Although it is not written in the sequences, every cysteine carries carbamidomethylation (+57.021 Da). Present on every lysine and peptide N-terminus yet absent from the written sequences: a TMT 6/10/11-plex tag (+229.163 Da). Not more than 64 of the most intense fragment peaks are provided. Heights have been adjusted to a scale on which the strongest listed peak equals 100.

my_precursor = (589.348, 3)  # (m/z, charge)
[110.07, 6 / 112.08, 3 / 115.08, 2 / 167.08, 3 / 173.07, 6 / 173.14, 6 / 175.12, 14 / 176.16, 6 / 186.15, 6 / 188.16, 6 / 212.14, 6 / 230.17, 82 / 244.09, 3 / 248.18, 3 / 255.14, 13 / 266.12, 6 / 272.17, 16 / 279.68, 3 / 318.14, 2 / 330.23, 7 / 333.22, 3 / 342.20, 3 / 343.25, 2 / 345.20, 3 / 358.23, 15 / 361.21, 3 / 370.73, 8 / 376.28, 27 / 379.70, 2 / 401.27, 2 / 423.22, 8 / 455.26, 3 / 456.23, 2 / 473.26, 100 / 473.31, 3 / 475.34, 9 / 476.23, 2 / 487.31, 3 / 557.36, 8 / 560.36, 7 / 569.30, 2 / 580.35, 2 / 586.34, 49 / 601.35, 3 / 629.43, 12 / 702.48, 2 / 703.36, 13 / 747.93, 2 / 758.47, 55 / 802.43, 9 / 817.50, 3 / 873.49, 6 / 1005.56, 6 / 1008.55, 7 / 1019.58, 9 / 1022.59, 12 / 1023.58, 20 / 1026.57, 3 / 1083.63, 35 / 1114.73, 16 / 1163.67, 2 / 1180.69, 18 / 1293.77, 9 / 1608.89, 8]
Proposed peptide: QDLPPLDEKPR
Estimated confidence: almost certain, 99%
Also possible: -
Modifications: only the fixed ones
Explained intensity: 65%
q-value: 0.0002
Protein match: Heat shock 70 kDa protein 4L (HSPA4L, O95757)
Observed mass: 1765.022 Da
Residues the ladder does not order: P5-L6
Ion assignments:
[110.07, 6 [unassigned] / 112.08, 3 [unassigned] / 115.08, 2 [unassigned] / 167.08, 3 [unassigned] / 173.07, 6 [unassigned] / 173.14, 6 [unassigned] / 175.12, 14 [y1] / 176.16, 6 [unassigned] / 186.15, 6 [unassigned] / 188.16, 6 [unassigned] / 212.14, 6 [unassigned] / 230.17, 82 [whole tag] / 244.09, 3 [unassigned] / 248.18, 3 [unassigned] / 255.14, 13 [y2-NH3] / 266.12, 6 [unassigned] / 272.17, 16 [y2] / 279.68, 3 [unassigned] / 318.14, 2 [unassigned] / 330.23, 7 [a1] / 333.22, 3 [unassigned] / 342.20, 3 [unassigned] / 343.25, 2 [unassigned] / 345.20, 3 [unassigned] / 358.23, 15 [b1] / 361.21, 3 [unassigned] / 370.73, 8 [y4-H2O 2+] / 376.28, 27 [unassigned] / 379.70, 2 [unassigned] / 401.27, 2 [unassigned] / 423.22, 8 [internal DLPP] / 455.26, 3 [unassigned] / 456.23, 2 [b2-NH3] / 473.26, 100 [b2] / 473.31, 3 [unassigned] / 475.34, 9 [unassigned] / 476.23, 2 [unassigned] / 487.31, 3 [internal EK] / 557.36, 8 [unassigned] / 560.36, 7 [unassigned] / 569.30, 2 [unassigned] / 580.35, 2 [unassigned] / 586.34, 49 [b3] / 601.35, 3 [unassigned] / 629.43, 12 [y3] / 702.48, 2 [unassigned] / 703.36, 13 [unassigned] / 747.93, 2 [b9 2+] / 758.47, 55 [y4] / 802.43, 9 [unassigned] / 817.50, 3 [unassigned] / 873.49, 6 [y5] / 1005.56, 6 [unassigned] / 1008.55, 7 [b7] / 1019.58, 9 [unassigned] / 1022.59, 12 [unassigned] / 1023.58, 20 [unassigned] / 1026.57, 3 [unassigned] / 1083.63, 35 [y7] / 1114.73, 16 [unassigned] / 1163.67, 2 [y8-NH3] / 1180.69, 18 [y8] / 1293.77, 9 [y9] / 1608.89, 8 [unassigned]]

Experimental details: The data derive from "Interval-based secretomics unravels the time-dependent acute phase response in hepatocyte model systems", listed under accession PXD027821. The sample was sourced from Homo sapiens. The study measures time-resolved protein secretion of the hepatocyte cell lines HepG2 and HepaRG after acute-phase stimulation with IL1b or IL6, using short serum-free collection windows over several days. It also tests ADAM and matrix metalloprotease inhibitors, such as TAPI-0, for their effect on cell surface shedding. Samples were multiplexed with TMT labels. Experimental condition: material: secretome (cell culture supernatant). Protein digestion was performed with trypsin. Measured on Q Exactive.